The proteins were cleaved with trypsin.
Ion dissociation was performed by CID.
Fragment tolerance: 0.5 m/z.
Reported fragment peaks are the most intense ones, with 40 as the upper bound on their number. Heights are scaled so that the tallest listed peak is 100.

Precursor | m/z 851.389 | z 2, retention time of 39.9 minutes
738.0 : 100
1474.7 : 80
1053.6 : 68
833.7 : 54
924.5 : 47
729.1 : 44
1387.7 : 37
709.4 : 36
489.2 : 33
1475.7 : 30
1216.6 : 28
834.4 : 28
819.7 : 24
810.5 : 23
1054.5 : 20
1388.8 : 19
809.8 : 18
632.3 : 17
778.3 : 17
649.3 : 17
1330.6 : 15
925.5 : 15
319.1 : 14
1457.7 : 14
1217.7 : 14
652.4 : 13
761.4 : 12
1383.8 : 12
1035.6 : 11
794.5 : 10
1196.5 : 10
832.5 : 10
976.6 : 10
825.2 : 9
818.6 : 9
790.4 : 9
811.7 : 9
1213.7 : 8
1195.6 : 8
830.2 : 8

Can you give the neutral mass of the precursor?
Result 1700.763 Da; calc: (m/z − 1.00728) × 2.

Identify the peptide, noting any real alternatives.
NISGNYENTGYGLGDK, near certain

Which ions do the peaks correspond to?
- 319.1: y3+
- 489.2: y5+
- 632.3: b6-NH3+
- 649.3: b6+
- 652.4: y6+
- 709.4: y7+
- 738.0: y14++
- 761.4: b7-NH3+
- 778.3: b7+
- 794.5: y15++
- 810.5: y8+
- 924.5: y9+
- 925.5: y9+ isotope
- 1035.6: y10-H2O+
- 1053.6: y10+
- 1054.5: y10+ isotope
- 1195.6: b11-H2O+
- 1196.5: b11-NH3+
- 1213.7: b11+
- 1216.6: y11+
- 1217.7: y11+ isotope
- 1330.6: y12+
- 1383.8: b13+
- 1387.7: y13+
- 1388.8: y13+ isotope
- 1457.7: y14-NH3+
- 1474.7: y14+
- 1475.7: y14+ isotope